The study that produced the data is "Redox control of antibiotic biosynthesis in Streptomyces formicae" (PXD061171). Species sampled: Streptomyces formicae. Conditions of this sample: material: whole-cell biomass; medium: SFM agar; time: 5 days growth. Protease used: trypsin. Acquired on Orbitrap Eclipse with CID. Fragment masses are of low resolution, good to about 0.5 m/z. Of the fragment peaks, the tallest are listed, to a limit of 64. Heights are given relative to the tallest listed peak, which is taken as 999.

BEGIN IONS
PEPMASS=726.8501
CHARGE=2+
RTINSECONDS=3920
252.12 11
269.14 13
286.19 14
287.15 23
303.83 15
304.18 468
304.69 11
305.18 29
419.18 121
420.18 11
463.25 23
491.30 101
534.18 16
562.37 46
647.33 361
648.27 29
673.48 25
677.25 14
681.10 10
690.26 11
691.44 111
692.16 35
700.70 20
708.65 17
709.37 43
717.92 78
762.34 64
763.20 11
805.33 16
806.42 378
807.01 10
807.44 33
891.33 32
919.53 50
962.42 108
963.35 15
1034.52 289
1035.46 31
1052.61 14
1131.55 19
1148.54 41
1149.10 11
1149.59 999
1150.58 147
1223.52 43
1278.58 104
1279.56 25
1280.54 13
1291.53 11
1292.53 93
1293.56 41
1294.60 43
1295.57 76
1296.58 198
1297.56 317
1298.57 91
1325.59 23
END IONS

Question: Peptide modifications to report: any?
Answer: Yes, specifically a TMTpro tag on the N-terminus.

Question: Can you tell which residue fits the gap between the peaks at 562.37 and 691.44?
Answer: Gap of 129.07 observed, consistent with residue mass 129.04 for glutamate (E).

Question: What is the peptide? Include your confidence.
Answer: (tmtpro)-WAEDLDDER
Reliability: firm, 99%

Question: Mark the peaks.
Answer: [(287.15, "y(2)-NH3"), (304.18, "y(2)"), (419.18, "y(3)"), (420.18, "y(3) isotope"), (463.25, "a(1)"), (491.30, "b(1)"), (562.37, "b(2)"), (647.33, "y(5)"), (648.27, "y(5) isotope"), (673.48, "b(3)-H2O"), (691.44, "b(3)"), (717.92, "parent-H2O++"), (762.34, "y(6)"), (763.20, "y(6) isotope"), (806.42, "b(4)"), (891.33, "y(7)"), (919.53, "b(5)"), (962.42, "y(8)"), (963.35, "y(8) isotope"), (1034.52, "b(6)"), (1035.46, "b(6) isotope"), (1131.55, "b(7)-H2O"), (1149.59, "b(7)"), (1150.58, "b(7) isotope"), (1278.58, "b(8)"), (1279.56, "b(8) isotope")]

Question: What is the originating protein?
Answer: D-alanyl-D-alanine dipeptidase (KY5_1125, A0A291Q3P6), residues 117 to 125.

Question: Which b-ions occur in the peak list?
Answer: b1, b2, b3, b4, b5, b6, b7 and b8.